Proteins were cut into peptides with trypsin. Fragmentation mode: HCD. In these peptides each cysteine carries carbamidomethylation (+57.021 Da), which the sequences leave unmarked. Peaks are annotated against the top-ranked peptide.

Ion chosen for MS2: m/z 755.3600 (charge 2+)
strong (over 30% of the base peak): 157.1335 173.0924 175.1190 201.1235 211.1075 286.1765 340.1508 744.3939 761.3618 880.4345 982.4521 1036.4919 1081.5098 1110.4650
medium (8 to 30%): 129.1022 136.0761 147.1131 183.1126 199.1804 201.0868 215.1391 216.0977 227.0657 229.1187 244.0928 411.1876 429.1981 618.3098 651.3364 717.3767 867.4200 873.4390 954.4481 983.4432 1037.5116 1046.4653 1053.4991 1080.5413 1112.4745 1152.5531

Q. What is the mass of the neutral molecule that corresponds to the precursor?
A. 1508.705 Da; that is (m/z − 1.00728) times 2.

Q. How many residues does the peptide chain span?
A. Peptide length = 13 residues.

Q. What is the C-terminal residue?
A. It is arginine (R).

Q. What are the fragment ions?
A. y1 175.12, y7 867.42, y8 982.45, y9 1081.51, y10 1152.55, b2 229.12, b4 429.20, b2-H2O 211.11, b3-H2O 340.15, b4-H2O 411.19, a2 201.12, immonium Y 136.08

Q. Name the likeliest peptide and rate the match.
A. EVEAVDSEYQ(deam)LAR (confidence 99%)